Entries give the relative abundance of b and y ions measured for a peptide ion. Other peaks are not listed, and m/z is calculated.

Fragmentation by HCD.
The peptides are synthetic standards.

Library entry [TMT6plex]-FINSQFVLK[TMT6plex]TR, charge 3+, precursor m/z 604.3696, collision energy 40
> 175.119(18) = y1
> 276.167(5) = y2
> 317.216(1) = y3^2
> 373.758(2) = y4^2
> 377.239(22) = b1
> 423.292(2) = y5^2
> 490.323(17) = b2
> 496.826(2) = y6^2
> 560.856(1) = y7^2
> 604.366(100) = b3
> 633.424(5) = y3
> 661.393(7) = y9^2
> 691.398(10) = b4
> 717.935(10) = y10^2
> 746.509(10) = y4
> 768.471(3) = b9^2
> 818.995(8) = b10^2
> 819.456(24) = b5
> 845.577(8) = y5
> 966.525(11) = b6
> 992.645(10) = y6
> 1065.593(5) = b7
> 1120.704(4) = y7
> 1178.677(3) = b8
> 1207.736(6) = y8
> 1321.779(8) = y9
> 1434.863(2) = y10

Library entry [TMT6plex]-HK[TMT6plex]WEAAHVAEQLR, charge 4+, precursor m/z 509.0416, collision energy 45
> 175.119(33) = y1
> 184.118(3) = b1^2
> 288.203(5) = y2
> 304.194(4) = b3^3
> 347.208(4) = b4^3
> 362.747(30) = b2^2
> 367.229(12) = b1
> 370.887(3) = b5^3
> 416.262(14) = y3
> 455.787(21) = b3^2
> 520.308(100) = b4^2
> 545.304(11) = y4
> 555.827(64) = b5^2
> 591.345(25) = b6^2
> 616.341(53) = y5
> 659.875(1) = b7^2
> 715.410(25) = y6
> 724.487(1) = b2
> 852.469(5) = y7
> 1039.609(3) = b4
> 1110.646(1) = b5

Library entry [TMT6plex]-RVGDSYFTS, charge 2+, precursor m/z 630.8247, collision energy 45
> 106.050(5) = y1
> 207.098(13) = y2
> 329.198(100) = b4^2
> 372.714(27) = b5^2
> 386.271(7) = b1
> 454.245(7) = b6^2
> 527.780(1) = b7^2
> 542.361(2) = b3
> 657.388(21) = b4
> 744.420(8) = b5
> 907.484(4) = b6

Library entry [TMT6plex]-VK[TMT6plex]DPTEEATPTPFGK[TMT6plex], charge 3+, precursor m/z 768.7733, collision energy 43
> 329.239(9) = b1
> 339.213(9) = y4^2
> 343.752(3) = b2^2
> 376.276(16) = y1
> 401.265(100) = b3^2
> 433.297(41) = y2
> 449.792(2) = b4^2
> 500.316(7) = b5^2
> 564.837(22) = b6^2
> 580.366(24) = y3
> 629.358(27) = b7^2
> 664.877(9) = b8^2
> 677.418(45) = y4
> 686.497(4) = b2
> 715.401(1) = b9^2
> 778.466(5) = y5
> 801.523(16) = b3
> 875.519(8) = y6
> 976.567(1) = y7
> 1128.667(2) = b6
> 1257.709(2) = b7

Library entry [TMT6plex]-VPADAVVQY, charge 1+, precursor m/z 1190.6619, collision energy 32
> 310.140(3) = y2
> 329.239(100) = b1
> 409.208(2) = y3
> 426.291(3) = b2
> 497.328(9) = b3
> 508.277(1) = y4
> 612.355(89) = b4
> 683.393(66) = b5
> 782.461(71) = b6
> 862.430(9) = y8
> 881.529(35) = b7
> 1009.588(14) = b8

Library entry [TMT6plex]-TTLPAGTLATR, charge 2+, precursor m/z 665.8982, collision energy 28
> 175.119(41) = y1
> 276.167(4) = y2
> 331.218(50) = b1
> 347.204(6) = y3
> 393.727(2) = y8^2
> 432.266(38) = b2
> 460.288(3) = y4
> 545.350(100) = b3
> 618.357(5) = y6
> 689.394(5) = y7
> 713.440(6) = b5
> 770.461(5) = b6
> 786.447(93) = y8
> 871.509(13) = b7
> 899.531(17) = y9
> 984.593(9) = b8
> 1000.579(29) = y10
> 1055.630(10) = b9
> 1156.677(11) = b10

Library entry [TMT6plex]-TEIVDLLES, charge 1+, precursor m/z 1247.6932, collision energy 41
> 331.218(23) = b1
> 460.260(100) = b2
> 573.345(30) = b3
> 672.413(11) = b4
> 787.440(70) = b5
> 900.524(4) = b6

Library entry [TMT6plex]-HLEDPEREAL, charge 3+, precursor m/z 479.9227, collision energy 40
> 132.102(6) = y1
> 184.118(9) = b1^2
> 240.660(4) = b2^2
> 305.182(6) = b3^2
> 357.693(6) = y6^2
> 362.695(11) = b4^2
> 367.229(100) = b1
> 411.221(1) = b5^2
> 480.313(18) = b2
> 488.283(10) = y4
> 553.793(2) = b7^2
> 609.356(6) = b3
> 617.325(10) = y5
> 618.315(4) = b8^2
> 714.378(61) = y6
> 724.383(14) = b4
> 829.405(4) = y7
> 950.478(1) = b6
> 958.448(1) = y8